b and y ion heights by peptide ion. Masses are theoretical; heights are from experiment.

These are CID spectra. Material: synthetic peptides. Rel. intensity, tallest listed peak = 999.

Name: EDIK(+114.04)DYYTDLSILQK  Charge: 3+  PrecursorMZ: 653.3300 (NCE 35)
245.077	30	b2
251.173	10	y4++
275.171	70	y2
294.689	20	y5++
351.231	60	y6++
358.161	50	b3
388.255	220	y3
408.745	50	y7++
459.269	200	y8++
501.340	330	y4
521.230	150	b7++
540.800	180	y9++
571.754	140	b8++
588.372	999	y5
600.299	40	b4
622.332	70	y10++
629.267	180	b9++
679.846	50	y11++
685.809	180	b10++
701.456	440	y6
715.326	60	b5
729.325	150	b11++
785.867	30	b12++
800.914	150	y12++
816.483	549	y7
842.409	120	b13++
857.457	120	y13++
878.389	60	b6
906.439	110	b14++
914.970	10	y14++
917.530	480	y8
1041.452	80	b7
1080.594	50	y9
1142.500	20	b8
1257.527	20	b9

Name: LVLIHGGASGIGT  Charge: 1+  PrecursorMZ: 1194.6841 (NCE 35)
562.283	20	y7
576.387	130	b5
619.305	30	y8
633.408	70	b6
690.430	60	b7
756.363	320	y9
761.467	200	b8
848.499	150	b9
869.448	110	y10
905.520	220	b10
982.532	130	y11
1018.604	999	b11
1075.626	769	b12

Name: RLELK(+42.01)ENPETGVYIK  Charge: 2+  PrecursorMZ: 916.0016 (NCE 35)
260.197	30	y2
270.192	10	b2
399.235	90	b3
405.224	10	y7++
423.260	320	y3
453.750	20	y8++
463.259	10	b7++
510.772	10	y9++
511.785	30	b8++
512.319	90	b4
522.329	50	y4
576.306	60	b9++
579.350	140	y5
626.830	120	b10++
655.341	270	b11++
680.398	430	y6
682.425	270	b5
704.875	390	b12++
781.409	10	y13++
786.407	190	b13++
809.440	80	y7
811.467	589	b6
837.951	20	y14++
842.949	130	b14++
906.493	669	y8
925.510	829	b7
1020.536	250	y9
1022.563	50	b8
1149.579	80	y10
1151.605	819	b9
1252.653	280	b10
1309.675	320	b11
1319.684	50	y11
1408.743	999	b12
1432.768	100	y12
1561.811	10	y13
1571.806	579	b13
1674.895	20	y14
1684.891	380	b14

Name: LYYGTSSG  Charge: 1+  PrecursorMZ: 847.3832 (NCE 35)
277.155	30	b2
351.151	20	y4
408.173	110	y5
440.218	60	b3
497.239	40	b4
571.236	999	y6
598.287	260	b5
685.319	270	b6
734.299	40	y7
772.351	230	b7

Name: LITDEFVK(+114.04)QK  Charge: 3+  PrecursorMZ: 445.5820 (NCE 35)
227.175	90	b2
259.158	10	y3++
275.171	30	y2
308.692	30	y4++
382.227	20	y5++
504.261	20	y7++
517.309	140	y3
554.785	999	y8++
572.293	30	b5
611.327	80	y9++
616.378	40	y4
719.361	60	b6
763.446	10	y5

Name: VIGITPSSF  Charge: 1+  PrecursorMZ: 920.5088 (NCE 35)
340.150	20	y3
383.265	10	b4
437.203	999	y4
484.313	230	b5
538.251	519	y5
581.366	30	b6
651.335	30	y6
668.398	60	b7
708.356	190	y7
755.430	280	b8
821.440	30	y8

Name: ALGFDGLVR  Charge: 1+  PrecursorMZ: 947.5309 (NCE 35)
444.293	999	y4
504.245	10	b5
559.320	20	y5
561.267	30	b6
674.351	40	b7
763.410	80	y7
773.419	30	b8
876.494	10	y8

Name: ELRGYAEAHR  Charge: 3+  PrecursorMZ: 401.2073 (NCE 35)
156.593	104	y2++
175.119	146	y1
192.111	270	y3++
256.632	187	y4++
292.151	187	y5++
310.164	42	b5++
312.178	291	y2
345.682	62	b6++
373.683	62	y6++
383.215	999	y3
410.203	21	b7++
445.722	62	b8++
456.257	42	b4
480.244	104	y8++
512.258	375	y4
514.251	104	b9++
536.786	166	y9++
583.295	104	y5
619.320	83	b5
690.357	104	b6
803.379	21	y7
819.400	104	b7

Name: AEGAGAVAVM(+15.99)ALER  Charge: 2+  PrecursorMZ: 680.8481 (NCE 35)
201.087	10	b2
258.108	30	b3
304.162	110	y2
329.146	50	b4
386.167	20	b5
417.246	70	y3
452.750	20	y8++
457.204	110	b6
488.283	130	y4
516.779	20	y10++
552.298	30	y11++
556.273	799	b7
580.808	200	y12++
627.310	180	b8
635.318	320	y5
645.330	40	y13++
726.378	110	b9
734.387	400	y6
805.424	999	y7
873.413	110	b10
904.492	599	y8
944.451	50	b11
975.529	100	y9
1032.551	270	y10
1057.535	110	b12
1103.588	20	y11
1160.609	40	y12
1186.577	70	b13

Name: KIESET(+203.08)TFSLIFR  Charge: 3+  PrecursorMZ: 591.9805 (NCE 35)
175.119	30	y1
186.118	180	b3++
229.634	30	b4++
242.186	30	b2
274.681	10	y4++
294.155	10	b5++
318.197	90	y5++
322.187	380	y2
371.229	40	b3
391.732	290	y6++
435.271	999	y3
442.255	80	y7++
446.219	60	b6++
458.261	90	b4
496.743	230	b7++
548.355	480	y4
570.277	929	b8++
613.793	80	b9++
635.388	410	y5
658.840	50	y9++
670.335	190	b10++
702.356	70	y10++
726.877	539	b11++
766.878	260	y11++
782.456	220	y6
800.411	120	b12++
823.420	70	y12++
883.504	40	y7
891.431	40	b6
992.478	110	b7
1139.547	70	b8
1226.579	20	b9

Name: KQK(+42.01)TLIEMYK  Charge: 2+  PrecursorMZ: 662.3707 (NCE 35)
257.161	50	b2
310.176	450	y2
427.266	120	b3
441.217	669	y3
442.266	110	b7++
507.786	50	b8++
528.314	40	b4
534.294	40	y8++
570.259	699	y4
589.318	999	b9++
598.323	819	y9++
641.398	140	b5
683.343	360	y5
754.482	360	b6
796.427	300	y6
883.525	679	b7
897.475	789	y7
1014.565	799	b8
1067.581	969	y8
1177.629	619	b9
1195.639	799	y9

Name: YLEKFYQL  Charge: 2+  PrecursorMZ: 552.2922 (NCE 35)
260.160	130	y2
277.155	490	b2
406.197	210	b3
422.716	20	b6++
423.224	90	y3
470.761	20	y7++
486.745	979	b7++
534.292	410	b4
570.292	60	y4
681.361	120	b5
698.387	190	y5
827.430	999	y6
844.424	430	b6
940.514	40	y7
972.483	440	b7

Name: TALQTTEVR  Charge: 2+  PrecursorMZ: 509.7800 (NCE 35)
173.092	147	b2
175.119	59	y1
274.187	176	y2
286.176	206	b3
367.196	59	y6++
403.230	118	y3
414.235	411	b4
423.738	999	y7++
459.256	44	y8++
504.278	206	y4
605.325	661	y5
616.330	29	b6
733.384	661	y6
745.373	59	b7
844.441	44	b8
846.468	397	y7